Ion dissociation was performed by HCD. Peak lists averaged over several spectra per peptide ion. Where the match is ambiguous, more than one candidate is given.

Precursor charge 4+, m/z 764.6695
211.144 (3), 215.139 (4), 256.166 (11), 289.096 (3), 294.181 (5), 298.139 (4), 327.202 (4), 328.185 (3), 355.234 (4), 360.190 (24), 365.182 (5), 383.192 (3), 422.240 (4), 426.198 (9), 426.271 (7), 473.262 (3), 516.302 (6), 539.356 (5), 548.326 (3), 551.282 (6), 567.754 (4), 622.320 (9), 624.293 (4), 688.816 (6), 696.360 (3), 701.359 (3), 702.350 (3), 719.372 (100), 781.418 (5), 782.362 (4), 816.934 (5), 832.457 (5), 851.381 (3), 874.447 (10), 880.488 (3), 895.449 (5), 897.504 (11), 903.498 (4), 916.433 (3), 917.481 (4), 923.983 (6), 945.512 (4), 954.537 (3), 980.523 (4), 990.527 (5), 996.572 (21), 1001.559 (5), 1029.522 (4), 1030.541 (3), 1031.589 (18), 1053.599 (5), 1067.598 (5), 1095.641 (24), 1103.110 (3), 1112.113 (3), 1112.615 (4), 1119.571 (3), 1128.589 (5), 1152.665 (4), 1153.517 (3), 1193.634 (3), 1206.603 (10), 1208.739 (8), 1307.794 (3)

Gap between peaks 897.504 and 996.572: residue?
Gap 99.068: valine (V), residue mass 99.068.

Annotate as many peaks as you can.
y2 +FK (294.181), y3 +Q (422.240), y4 +E (551.282), y5 +A (622.320), y6 +P (719.372), y6^2+ (360.190), y7 +I (832.457), y8 +A (903.498), y9 +S (990.527), y10 +E (1119.571), y11 +S (1206.603), y19^2+ (1030.541), b3 +GVV (256.166), b4 +V (355.234), b5 +A (426.271), b6 +I (539.356), b9 +DKD (897.504), b10 +V (996.572), b11 +V (1095.641), b11^2+ (548.326), b13 +LV (1307.794), b22^2+ (1112.615), y6-H2O (701.359), y6-NH3 (702.350), y21-H2O^2+ (1128.589), int(IP) (211.144), int(PAE) (298.139), int(LVD) (328.185), int(PAEQ) (426.198)

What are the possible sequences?
GVVVAIDKDVVLVDAGLK[Carboxymethyl]SESAIPAEQFK, very strong, 99%